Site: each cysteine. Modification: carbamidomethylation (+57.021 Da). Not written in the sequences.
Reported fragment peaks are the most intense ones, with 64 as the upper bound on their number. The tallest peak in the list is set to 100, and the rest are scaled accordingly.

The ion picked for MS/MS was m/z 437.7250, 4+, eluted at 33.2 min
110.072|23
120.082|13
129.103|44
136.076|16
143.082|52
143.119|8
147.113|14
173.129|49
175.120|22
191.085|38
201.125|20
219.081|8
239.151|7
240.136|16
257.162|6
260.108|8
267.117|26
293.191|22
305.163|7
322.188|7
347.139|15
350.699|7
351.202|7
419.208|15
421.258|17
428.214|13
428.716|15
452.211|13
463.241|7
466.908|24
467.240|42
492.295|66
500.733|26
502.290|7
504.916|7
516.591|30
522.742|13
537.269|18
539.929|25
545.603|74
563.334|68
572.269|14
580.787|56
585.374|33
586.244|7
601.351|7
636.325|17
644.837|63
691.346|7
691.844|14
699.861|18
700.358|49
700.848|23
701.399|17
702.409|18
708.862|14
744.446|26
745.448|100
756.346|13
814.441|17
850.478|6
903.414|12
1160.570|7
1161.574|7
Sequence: LSMQKSMQNHAAVFR
Match confidence: 99%
Modifications: none
From protein: Succinate dehydrogenase [ubiquinone] flavoprotein subunit, mitochondrial (SDHA, P31040)
Species: Homo sapiens
Precursor neutral mass: 1746.871 Da
Fragment ions: 175.12 y1, 322.19 y2, 421.26 y3, 492.30 y4, 563.33 y5, 350.70 y6²⁺, 814.44 y7, 537.27 y9²⁺, 1160.57 y10, 580.79 y10²⁺, 644.84 y11²⁺, 708.86 y12²⁺, 516.59 y13³⁺, 545.60 y14³⁺, 201.13 b2, 305.16 y2-NH3, 463.24 y8-NH3²⁺, 572.27 y10-NH3²⁺, 636.33 y11-NH3²⁺, 699.86 y12-H2O²⁺, 700.36 y12-NH3²⁺, 173.13 a2, 143.08 int(AA), 191.09 int(SM-CO), 219.08 int(SM), 257.16 int(QK), 260.11 int(MQ), 347.14 int(SMQ), 110.07 H immonium, 120.08 F immonium, 1161.57 y10+i

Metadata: The biological source of the sample is Homo sapiens. The peptides come from proteins digested with trypsin. Fragmentation technique: HCD.